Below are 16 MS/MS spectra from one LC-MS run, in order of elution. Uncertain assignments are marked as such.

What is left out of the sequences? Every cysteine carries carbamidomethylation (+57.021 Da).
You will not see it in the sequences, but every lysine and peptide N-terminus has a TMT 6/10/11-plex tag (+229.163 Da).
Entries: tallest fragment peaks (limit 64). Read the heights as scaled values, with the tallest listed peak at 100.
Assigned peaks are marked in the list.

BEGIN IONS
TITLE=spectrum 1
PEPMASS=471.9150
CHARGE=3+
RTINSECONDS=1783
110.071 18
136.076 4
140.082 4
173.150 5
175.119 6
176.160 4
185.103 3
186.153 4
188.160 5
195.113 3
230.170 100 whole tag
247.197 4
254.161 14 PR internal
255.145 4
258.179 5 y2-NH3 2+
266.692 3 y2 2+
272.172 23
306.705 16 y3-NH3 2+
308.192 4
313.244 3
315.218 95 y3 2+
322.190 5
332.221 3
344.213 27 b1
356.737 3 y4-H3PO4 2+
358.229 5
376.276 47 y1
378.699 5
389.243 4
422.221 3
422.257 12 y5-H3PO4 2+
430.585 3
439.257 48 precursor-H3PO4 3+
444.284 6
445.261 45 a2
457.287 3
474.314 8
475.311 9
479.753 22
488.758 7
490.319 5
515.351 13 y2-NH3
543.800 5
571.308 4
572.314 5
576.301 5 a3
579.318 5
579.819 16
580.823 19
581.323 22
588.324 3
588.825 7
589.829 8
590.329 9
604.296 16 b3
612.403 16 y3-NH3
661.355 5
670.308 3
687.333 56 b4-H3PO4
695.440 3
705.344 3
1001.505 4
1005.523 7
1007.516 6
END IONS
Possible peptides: {"NEMT[Phospho]PRK": 0.99}

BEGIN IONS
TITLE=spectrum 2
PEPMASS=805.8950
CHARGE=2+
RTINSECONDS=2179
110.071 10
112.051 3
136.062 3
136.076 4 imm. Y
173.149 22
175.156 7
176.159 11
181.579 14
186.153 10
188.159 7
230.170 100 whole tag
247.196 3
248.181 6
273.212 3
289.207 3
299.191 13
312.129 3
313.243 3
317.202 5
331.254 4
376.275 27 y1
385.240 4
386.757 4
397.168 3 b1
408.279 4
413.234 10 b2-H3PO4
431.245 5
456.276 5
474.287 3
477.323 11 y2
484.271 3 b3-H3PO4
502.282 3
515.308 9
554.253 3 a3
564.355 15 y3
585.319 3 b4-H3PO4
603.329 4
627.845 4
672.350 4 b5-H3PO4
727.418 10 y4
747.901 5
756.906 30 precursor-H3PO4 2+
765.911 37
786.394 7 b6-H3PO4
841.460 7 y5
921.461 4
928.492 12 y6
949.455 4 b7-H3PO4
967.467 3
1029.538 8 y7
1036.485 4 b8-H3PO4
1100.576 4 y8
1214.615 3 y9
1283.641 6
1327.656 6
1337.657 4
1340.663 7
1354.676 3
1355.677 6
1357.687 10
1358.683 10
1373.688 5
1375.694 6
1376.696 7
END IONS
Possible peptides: {"S[Phospho]NATSNYSTK": 0.98}

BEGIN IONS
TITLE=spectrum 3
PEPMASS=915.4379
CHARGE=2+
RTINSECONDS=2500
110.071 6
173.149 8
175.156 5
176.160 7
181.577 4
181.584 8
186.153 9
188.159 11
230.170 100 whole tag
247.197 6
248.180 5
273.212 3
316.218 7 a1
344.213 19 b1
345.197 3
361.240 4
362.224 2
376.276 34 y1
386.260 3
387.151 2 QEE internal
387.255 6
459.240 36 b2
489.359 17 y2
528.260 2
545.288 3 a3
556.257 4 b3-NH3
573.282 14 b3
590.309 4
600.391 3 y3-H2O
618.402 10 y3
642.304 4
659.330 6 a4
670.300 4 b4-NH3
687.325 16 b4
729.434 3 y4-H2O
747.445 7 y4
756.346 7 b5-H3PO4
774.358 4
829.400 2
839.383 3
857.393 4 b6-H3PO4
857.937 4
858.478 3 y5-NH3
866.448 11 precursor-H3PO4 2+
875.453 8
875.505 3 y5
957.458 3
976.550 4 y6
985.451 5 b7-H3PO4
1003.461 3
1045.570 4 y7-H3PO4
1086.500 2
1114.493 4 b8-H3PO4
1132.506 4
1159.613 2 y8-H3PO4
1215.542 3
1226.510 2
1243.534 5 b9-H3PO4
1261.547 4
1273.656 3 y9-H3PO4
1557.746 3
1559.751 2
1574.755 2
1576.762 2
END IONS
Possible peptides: {"NDNNS[Phospho]TQEEIK": 0.85, "NDNNST[Phospho]QEEIK": 0.10}
These differ only in where the modification sits.

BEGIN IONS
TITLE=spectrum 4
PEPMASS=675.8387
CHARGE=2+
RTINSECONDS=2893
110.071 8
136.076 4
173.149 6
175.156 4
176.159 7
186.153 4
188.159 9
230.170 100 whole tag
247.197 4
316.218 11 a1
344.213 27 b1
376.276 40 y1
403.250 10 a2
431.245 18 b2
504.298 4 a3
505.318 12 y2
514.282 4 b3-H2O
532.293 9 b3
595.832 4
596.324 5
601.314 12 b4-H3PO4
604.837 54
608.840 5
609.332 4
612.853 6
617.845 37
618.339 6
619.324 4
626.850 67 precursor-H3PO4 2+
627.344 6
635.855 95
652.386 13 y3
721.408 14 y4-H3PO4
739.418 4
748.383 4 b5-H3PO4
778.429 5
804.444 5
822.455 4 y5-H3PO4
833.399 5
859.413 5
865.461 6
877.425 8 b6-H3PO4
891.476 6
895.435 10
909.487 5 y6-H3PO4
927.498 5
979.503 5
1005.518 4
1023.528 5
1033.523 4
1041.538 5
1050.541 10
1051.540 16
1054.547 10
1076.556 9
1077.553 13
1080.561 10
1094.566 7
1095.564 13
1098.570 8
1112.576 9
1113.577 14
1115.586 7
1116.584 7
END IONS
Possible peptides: {"NSTS[Phospho]FEK": 0.90, "NST[Phospho]SFEK": 0.05}
These differ only in where the modification sits.

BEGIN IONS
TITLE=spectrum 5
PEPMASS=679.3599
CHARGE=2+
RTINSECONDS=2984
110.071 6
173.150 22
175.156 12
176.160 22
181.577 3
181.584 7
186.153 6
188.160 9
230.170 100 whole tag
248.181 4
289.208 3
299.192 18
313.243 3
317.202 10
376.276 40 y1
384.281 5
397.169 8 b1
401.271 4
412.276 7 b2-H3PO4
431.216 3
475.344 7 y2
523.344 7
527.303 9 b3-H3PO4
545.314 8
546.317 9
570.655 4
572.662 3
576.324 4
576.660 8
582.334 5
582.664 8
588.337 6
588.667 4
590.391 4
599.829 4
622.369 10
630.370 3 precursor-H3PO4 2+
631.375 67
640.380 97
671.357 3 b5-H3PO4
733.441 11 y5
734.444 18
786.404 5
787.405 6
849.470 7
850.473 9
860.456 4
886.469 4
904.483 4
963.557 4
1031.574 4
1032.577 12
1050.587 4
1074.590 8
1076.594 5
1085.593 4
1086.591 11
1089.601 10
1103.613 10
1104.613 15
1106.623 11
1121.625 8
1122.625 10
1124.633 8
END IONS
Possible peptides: {"S[Phospho]IDGSNVK": 0.90}

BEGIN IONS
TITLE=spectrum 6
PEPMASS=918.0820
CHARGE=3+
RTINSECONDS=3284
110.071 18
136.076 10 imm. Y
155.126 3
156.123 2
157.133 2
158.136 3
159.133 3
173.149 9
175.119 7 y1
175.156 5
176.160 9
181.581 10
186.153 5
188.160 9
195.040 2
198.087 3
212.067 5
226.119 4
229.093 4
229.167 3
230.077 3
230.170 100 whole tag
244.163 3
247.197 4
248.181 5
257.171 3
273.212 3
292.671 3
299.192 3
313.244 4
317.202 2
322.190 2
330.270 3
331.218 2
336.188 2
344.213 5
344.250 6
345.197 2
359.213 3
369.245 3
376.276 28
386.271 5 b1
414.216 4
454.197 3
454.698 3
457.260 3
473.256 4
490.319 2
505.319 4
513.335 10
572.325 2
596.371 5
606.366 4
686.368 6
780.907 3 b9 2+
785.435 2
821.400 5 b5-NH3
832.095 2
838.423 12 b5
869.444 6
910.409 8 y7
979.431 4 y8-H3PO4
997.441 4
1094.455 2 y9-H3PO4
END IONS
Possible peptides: {"RYSSDSYKDDS[Phospho]PQYMSER": 0.75, "RYSSDSY[Phospho]KDDSPQYMSER": 0.10}
These differ only in where the modification sits.

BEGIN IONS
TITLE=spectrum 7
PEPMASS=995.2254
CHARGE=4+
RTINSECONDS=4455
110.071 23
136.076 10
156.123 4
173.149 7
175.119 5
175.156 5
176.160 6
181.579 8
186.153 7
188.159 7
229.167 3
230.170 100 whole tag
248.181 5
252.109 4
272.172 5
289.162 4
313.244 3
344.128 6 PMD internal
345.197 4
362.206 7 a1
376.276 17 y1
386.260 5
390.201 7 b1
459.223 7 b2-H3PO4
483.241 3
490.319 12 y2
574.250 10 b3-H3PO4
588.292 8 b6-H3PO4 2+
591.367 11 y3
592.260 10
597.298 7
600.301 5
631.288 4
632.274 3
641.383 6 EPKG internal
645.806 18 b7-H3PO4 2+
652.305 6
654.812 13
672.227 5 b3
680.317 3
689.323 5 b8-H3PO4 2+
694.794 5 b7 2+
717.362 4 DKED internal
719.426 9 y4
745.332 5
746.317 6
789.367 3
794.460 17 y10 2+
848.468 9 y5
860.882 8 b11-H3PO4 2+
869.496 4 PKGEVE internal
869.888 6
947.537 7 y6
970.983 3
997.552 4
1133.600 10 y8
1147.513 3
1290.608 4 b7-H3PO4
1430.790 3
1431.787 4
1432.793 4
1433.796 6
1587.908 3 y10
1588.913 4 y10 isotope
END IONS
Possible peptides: {"CS[Phospho]DKEDDSPMDESINEPKGEVEQTNK": 0.90, "CSDKEDDS[Phospho]PMDESINEPKGEVEQTNK": 0.05}
These differ only in where the modification sits.

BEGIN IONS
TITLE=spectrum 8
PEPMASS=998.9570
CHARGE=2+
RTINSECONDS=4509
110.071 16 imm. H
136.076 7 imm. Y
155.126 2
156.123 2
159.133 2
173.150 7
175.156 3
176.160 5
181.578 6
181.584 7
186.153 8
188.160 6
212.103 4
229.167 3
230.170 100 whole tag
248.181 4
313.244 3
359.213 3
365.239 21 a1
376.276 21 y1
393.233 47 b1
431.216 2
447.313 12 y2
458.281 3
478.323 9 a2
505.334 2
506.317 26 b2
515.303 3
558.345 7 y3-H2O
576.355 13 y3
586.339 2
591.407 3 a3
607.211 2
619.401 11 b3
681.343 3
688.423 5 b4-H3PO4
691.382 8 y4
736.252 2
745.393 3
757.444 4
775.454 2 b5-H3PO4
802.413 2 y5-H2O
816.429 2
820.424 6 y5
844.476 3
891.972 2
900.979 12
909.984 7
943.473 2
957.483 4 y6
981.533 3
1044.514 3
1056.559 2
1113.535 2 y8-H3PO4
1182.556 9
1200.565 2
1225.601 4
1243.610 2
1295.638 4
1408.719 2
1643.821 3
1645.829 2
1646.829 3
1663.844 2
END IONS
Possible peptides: {"YILS[Phospho]SS[Phospho]HEDEAK": 0.55, "YILS[Phospho]S[Phospho]SHEDEAK": 0.40}
These differ only in where the modification sits.

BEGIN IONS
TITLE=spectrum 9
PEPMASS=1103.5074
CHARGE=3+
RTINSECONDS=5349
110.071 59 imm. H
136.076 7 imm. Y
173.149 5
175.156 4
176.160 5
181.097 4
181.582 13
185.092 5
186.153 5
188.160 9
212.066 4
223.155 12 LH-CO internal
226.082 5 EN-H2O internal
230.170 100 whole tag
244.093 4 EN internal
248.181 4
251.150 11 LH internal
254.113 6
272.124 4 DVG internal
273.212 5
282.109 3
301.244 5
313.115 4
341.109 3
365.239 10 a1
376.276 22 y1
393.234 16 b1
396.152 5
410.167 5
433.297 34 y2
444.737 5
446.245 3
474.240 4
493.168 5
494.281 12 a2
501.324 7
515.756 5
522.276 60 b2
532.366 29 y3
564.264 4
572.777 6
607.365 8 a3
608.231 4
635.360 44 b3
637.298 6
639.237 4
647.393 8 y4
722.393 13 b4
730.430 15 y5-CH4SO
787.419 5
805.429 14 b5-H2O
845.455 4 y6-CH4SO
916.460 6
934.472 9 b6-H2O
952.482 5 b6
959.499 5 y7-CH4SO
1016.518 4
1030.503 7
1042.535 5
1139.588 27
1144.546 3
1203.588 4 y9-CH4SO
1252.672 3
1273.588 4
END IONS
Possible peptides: {"YEISTENNES[Phospho]TTLHLPM[Oxidation]NDM[Oxidation]DVGK": 0.40, "YEISTENNESTT[Phospho]LHLPM[Oxidation]NDM[Oxidation]DVGK": 0.25, "YEISTENNEST[Phospho]TLHLPM[Oxidation]NDM[Oxidation]DVGK": 0.20}
These differ only in where the modification sits.

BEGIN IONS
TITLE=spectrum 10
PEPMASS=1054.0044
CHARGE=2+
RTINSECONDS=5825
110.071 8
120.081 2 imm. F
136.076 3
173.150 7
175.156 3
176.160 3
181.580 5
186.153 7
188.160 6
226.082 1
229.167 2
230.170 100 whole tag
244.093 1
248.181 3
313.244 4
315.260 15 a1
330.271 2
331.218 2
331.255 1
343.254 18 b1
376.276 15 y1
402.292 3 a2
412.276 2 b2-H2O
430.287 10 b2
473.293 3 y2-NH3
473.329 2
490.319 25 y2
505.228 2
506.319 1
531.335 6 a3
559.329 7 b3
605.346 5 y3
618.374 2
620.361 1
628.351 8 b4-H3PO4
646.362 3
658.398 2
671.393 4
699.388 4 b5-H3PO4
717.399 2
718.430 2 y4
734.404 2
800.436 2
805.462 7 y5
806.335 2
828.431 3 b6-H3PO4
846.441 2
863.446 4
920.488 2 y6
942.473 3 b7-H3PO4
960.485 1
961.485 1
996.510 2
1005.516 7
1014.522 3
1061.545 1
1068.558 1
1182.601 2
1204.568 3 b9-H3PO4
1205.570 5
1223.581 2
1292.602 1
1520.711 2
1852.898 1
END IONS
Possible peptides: {"LSES[Phospho]AENFDSLDNK": 0.85, "LSESAENFDS[Phospho]LDNK": 0.10}
These differ only in where the modification sits.

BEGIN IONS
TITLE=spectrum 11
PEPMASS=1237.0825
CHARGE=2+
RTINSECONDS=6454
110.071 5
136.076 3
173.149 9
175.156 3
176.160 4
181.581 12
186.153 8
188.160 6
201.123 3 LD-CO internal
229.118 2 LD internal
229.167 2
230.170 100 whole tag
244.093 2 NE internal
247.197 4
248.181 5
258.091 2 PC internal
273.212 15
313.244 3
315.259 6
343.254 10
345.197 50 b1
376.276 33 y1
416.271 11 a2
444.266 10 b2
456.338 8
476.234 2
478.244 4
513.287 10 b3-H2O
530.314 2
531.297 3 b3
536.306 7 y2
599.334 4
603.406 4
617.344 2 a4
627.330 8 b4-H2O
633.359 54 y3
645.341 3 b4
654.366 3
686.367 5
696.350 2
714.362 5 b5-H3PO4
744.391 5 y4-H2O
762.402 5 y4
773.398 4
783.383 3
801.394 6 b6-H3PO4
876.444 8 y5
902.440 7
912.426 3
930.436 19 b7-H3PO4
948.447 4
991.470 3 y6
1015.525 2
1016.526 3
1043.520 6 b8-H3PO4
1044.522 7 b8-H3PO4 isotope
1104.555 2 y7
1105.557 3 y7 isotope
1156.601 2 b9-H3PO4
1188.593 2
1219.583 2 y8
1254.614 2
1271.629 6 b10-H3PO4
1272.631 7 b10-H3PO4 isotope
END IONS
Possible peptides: {"DVSNS[Phospho]SELLDLDNEPCK": 0.65, "DVSNSS[Phospho]ELLDLDNEPCK": 0.35}
These differ only in where the modification sits.

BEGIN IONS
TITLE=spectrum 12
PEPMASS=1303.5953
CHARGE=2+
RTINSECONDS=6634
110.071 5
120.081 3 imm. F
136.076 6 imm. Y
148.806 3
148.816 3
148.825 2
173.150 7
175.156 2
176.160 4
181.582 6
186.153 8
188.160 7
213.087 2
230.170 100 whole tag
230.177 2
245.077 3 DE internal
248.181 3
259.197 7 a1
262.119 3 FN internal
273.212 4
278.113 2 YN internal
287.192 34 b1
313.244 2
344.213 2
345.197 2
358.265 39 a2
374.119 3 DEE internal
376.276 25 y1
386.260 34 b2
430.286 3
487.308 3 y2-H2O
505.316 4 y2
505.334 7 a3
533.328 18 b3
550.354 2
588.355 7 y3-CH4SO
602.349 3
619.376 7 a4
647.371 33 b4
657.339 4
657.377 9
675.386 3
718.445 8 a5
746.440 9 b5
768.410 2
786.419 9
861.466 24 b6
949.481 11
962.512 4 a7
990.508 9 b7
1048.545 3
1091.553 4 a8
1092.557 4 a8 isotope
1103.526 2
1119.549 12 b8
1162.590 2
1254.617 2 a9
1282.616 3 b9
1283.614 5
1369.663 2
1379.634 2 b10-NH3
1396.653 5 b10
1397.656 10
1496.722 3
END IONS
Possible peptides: {"GVFNVDEEYNVYES[Phospho]M[Oxidation]EK": 0.50, "GVFNVDEEYNVY[Phospho]ESM[Oxidation]EK": 0.45}
These differ only in where the modification sits.

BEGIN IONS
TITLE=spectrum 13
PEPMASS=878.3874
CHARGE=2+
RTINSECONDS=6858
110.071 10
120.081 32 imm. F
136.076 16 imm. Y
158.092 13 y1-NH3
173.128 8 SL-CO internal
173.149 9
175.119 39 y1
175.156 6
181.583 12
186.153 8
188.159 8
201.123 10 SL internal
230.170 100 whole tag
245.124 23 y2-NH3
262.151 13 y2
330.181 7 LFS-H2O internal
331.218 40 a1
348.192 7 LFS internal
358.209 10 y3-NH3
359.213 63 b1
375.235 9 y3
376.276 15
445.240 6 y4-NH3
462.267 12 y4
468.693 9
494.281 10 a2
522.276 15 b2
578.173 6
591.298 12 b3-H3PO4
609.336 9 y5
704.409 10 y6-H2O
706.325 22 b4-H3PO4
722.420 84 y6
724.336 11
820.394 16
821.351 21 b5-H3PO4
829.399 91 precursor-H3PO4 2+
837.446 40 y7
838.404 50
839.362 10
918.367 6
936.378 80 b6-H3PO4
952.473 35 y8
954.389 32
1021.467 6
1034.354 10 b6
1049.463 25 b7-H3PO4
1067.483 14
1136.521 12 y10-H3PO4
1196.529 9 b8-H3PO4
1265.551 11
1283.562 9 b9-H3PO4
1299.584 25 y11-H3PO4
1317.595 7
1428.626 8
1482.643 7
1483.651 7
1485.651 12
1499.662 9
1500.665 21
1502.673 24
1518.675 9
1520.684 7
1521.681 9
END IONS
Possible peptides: {"EYS[Phospho]DDDLFSLSR": 0.99}

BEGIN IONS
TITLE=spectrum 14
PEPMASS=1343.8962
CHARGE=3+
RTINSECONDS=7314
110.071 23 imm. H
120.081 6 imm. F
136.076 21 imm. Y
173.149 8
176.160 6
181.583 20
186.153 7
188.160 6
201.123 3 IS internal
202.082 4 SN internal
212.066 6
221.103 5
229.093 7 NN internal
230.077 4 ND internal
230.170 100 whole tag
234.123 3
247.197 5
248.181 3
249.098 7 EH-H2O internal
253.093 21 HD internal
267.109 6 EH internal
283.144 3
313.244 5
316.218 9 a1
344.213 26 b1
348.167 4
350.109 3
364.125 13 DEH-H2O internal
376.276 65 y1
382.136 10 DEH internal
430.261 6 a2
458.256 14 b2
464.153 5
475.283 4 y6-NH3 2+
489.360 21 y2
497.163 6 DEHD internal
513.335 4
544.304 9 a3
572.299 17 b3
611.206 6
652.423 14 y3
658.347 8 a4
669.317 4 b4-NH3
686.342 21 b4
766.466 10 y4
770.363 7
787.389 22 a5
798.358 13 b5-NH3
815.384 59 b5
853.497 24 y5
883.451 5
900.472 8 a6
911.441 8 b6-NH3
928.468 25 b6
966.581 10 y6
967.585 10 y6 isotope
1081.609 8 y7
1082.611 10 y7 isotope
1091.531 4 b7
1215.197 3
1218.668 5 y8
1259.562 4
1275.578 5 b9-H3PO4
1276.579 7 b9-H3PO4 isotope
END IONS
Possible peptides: {"NNNNEIYS[Phospho]DTCS[Phospho]NNNFYNDEHDISNYLK": 0.30, "NNNNEIYS[Phospho]DTCSNNNFY[Phospho]NDEHDISNYLK": 0.30, "NNNNEIYS[Phospho]DT[Phospho]CSNNNFYNDEHDISNYLK": 0.20, "NNNNEIYSDTCS[Phospho]NNNFY[Phospho]NDEHDISNYLK": 0.05}
These differ only in where the modification sits.

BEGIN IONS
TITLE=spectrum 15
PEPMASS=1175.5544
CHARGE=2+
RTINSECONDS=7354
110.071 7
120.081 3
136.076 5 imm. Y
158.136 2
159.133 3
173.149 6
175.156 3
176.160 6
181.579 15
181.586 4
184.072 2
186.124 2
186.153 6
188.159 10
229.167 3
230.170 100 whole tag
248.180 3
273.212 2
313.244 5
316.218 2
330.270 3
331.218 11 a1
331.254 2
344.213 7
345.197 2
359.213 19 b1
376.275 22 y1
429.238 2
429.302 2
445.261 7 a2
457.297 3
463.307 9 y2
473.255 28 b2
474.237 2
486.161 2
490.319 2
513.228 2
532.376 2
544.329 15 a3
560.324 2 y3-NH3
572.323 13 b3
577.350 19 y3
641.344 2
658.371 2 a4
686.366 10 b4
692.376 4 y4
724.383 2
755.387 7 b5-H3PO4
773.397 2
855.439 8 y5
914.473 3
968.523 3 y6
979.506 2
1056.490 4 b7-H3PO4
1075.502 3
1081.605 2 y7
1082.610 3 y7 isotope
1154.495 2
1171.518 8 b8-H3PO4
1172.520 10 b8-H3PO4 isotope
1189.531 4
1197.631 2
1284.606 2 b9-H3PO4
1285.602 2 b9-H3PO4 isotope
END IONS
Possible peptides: {"ENVNS[Phospho]WDDIIYDNSK": 0.99}

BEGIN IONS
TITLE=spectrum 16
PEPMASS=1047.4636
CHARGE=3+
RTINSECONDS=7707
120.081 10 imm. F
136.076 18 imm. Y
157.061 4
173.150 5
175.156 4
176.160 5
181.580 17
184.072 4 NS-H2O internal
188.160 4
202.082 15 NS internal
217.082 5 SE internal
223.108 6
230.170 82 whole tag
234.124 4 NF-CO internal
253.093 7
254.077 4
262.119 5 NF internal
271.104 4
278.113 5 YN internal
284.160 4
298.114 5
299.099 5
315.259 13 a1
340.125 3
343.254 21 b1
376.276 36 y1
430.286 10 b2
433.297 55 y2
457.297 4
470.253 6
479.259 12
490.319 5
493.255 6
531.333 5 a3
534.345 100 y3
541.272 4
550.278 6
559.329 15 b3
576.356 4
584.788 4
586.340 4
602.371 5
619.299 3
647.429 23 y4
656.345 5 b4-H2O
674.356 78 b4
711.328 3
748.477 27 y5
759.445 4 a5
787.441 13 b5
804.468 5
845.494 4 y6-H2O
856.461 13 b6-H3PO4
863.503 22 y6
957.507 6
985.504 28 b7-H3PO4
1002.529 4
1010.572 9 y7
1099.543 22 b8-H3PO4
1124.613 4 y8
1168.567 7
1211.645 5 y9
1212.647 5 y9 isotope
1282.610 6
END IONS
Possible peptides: {"ISEDIS[Phospho]ENSNSS[Phospho]YNSNFDTITGK": 0.35, "ISEDIS[Phospho]ENSNS[Phospho]SYNSNFDTITGK": 0.35, "ISEDIS[Phospho]ENS[Phospho]NSSYNSNFDTITGK": 0.20, "ISEDIS[Phospho]ENSNSSY[Phospho]NSNFDTITGK": 0.10}
These differ only in where the modification sits.

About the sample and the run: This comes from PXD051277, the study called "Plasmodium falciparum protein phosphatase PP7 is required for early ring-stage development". The material is from Plasmodium falciparum 3D7. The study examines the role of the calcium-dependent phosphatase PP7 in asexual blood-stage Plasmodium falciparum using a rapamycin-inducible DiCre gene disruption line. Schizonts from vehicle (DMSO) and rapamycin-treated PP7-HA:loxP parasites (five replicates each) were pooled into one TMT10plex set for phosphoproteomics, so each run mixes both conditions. The protease here was trypsin. These are HCD spectra acquired on Orbitrap Eclipse.